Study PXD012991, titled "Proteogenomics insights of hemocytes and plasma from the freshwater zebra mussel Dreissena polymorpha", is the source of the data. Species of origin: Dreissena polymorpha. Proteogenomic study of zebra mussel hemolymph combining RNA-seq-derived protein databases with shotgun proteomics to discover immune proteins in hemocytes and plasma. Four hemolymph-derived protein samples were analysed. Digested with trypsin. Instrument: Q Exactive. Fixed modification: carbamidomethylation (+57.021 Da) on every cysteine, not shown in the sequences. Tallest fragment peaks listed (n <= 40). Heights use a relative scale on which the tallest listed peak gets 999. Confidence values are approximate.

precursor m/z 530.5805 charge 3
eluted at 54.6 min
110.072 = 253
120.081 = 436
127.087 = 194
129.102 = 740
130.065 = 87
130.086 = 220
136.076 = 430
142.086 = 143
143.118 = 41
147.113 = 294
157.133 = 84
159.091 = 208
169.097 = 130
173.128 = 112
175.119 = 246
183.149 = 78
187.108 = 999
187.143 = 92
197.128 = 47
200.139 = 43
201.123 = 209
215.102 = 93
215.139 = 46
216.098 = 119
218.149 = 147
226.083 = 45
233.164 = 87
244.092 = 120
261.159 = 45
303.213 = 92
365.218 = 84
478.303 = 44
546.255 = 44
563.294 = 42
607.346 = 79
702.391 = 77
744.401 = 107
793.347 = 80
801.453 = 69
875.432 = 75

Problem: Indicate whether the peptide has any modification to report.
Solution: Modifications to report: none.

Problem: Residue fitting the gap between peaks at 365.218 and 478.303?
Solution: The distance between the peaks is 113.085, which fits the residue mass of leucine or isoleucine (L/I), 113.084.

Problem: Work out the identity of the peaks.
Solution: 147.113 is y1, 218.149 is y2, 365.218 is y3, 478.303 is y4, 607.346 is y5, 744.401 is y6, 215.102 is b2, 129.102 is y1-H2O, 130.086 is y1-NH3, 200.139 is y2-H2O, 201.123 is y2-NH3, 187.108 is a2, 216.098 is internal-NE-CO, 226.083 is internal-NE-H2O, 233.164 is internal-LF-CO, 244.092 is internal-NE, 261.159 is internal-LF, 110.072 is Imm-H, 120.081 is Imm-F

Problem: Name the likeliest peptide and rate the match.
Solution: DVNEEQMHELFAK
Probability: 99%